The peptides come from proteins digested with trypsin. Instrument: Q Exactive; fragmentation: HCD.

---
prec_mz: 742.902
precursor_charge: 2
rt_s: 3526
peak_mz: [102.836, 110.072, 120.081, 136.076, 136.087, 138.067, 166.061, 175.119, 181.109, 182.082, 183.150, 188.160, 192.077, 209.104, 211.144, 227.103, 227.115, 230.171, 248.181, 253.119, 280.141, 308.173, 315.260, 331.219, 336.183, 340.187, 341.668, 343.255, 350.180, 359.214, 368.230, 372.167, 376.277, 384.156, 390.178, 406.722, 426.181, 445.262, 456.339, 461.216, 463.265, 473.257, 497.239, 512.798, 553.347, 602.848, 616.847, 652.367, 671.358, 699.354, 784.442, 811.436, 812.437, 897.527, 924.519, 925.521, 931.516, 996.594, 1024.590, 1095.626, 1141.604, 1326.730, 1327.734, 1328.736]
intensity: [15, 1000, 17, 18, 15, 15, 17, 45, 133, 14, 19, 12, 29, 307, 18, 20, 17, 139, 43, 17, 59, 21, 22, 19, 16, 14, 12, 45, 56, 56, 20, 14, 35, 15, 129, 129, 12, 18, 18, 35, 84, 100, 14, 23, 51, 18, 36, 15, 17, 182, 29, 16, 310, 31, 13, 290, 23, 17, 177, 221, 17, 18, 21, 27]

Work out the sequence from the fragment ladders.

Precursor m/z 742.902 at 2+ works out to 1483.789 Da neutral mass.

Beginning at water plus a proton (19.018), read the y ions from the C-terminus:
y1 182.082: +163.064 = Y
y2 253.119: +71.037 = A
y3 390.178: +137.059 = H
y4 461.216: +71.038 = A
Taking the last y ion from MH+ leaves 1023.58 = an unread stretch

b series read N-terminus first; origin at a proton (1.007):
b1 359.214: +358.207 = E with the terminal +229.16
b2 473.257: +114.043 = N
b4 699.354: +226.097 = a gap that could be E + P
b5 812.437: +113.083 = L/I
b6 925.521: +113.084 = L/I
b7 1024.590: +99.069 = V
b8 1095.626: +71.036 = A
Difference between MH+ less water and the last b ion: 371.16 = an unread stretch

Reading, N- to C-terminus: (tmt)-EN[226.097 Da]LLVAHAY (unresolved stretches are given as masses). L = Leu or Ile.

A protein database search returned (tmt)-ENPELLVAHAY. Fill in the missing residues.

PE weighs 226.095, for the gap of 226.097.
The whole peptide comes to 1483.787 Da, against 1483.789 measured.

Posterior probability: 0.99
Peaks accounted for: 110.072 -> imm. H, 136.076 -> imm. Y, 181.109 -> int(AH-CO), 182.082 -> y1, 209.104 -> int(AH), 227.103 -> int(PE), 230.171 -> whole tag, 253.119 -> y2, 280.141 -> int(AHA), 308.173 -> int(VAH), 331.219 -> a1, 340.187 -> int(PEL), 359.214 -> b1, 372.167 -> y3-H2O, 390.178 -> y3, 445.262 -> a2, 461.216 -> y4, 473.257 -> b2, 616.847 -> b9++, 652.367 -> b10++, 671.358 -> a4, 699.354 -> b4, 784.442 -> a5, 812.437 -> b5, 897.527 -> a6, 925.521 -> b6, 996.594 -> a7, 1024.590 -> b7, 1095.626 -> b8